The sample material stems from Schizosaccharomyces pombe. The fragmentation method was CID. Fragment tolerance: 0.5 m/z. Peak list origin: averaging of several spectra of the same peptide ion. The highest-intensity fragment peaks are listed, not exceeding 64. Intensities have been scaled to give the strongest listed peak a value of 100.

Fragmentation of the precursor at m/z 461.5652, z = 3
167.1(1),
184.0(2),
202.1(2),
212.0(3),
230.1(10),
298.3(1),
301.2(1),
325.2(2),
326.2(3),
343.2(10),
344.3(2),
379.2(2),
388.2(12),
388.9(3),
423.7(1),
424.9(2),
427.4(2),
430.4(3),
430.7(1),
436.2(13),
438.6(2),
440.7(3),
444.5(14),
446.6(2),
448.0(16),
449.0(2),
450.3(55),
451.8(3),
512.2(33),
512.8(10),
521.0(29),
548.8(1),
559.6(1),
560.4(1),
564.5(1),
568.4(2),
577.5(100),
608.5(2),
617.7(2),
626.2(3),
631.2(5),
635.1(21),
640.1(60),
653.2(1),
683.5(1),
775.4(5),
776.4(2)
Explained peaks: b_2-18 = 212.0, b_2 = 230.1, b_3-17 = 326.2, b_3 = 343.2, y_6^2+ = 388.2, y_7-18^2+ = 448.0, y_8^2+ = 521.0, y_9^2+ = 577.5, b_5 = 608.5, y_10^2+ = 635.1, y_6 = 775.4, y_6 iso1 = 776.4
Ranked matches:
1. NDLQHPNEFIR, very high, 99%
Elemental formula: C60H91N19O19
Backbone bonds with an ion: 4 of 10
Protein match: Coatomer subunit beta (sec26, Q9UUF7)
Position in protein: 101-111
Organism: Schizosaccharomyces pombe